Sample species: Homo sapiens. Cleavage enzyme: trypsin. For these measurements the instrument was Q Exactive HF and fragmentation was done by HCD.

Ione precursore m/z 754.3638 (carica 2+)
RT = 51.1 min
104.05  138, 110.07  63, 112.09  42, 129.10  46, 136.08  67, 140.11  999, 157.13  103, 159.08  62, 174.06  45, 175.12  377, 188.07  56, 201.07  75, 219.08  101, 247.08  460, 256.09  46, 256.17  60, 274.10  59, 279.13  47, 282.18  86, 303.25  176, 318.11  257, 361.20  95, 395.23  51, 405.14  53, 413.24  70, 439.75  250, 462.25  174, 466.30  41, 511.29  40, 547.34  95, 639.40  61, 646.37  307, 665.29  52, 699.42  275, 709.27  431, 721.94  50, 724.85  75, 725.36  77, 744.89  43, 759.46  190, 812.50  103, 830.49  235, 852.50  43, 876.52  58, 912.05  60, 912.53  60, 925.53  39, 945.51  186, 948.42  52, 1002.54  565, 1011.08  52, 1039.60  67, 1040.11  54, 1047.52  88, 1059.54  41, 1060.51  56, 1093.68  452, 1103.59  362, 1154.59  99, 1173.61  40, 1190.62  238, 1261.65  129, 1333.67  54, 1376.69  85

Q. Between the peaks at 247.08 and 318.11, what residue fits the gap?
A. Observed 71.03, residue mass 71.04, matched to alanine (A).

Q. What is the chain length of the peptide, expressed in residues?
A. 13 residues long.

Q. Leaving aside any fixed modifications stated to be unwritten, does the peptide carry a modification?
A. Yes, specifically propionylation on K10.

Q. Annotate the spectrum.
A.
175.12 y1
361.20 y2
462.25 y3
646.37 y4
759.46 y5
830.49 y6
945.51 y7
1002.54 y8
1103.59 y9
1190.62 y10
1261.65 y11
1376.69 y12
247.08 b2
318.11 b3
405.14 b4
219.08 a2
159.08 AS internal
256.09 DAS-18 internal
274.10 DAS internal
104.05 Imm-M
112.09 Imm-R-17

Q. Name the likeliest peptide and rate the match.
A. MDASTGDAIK[+56.0262]TWR
Match confidence: 0.90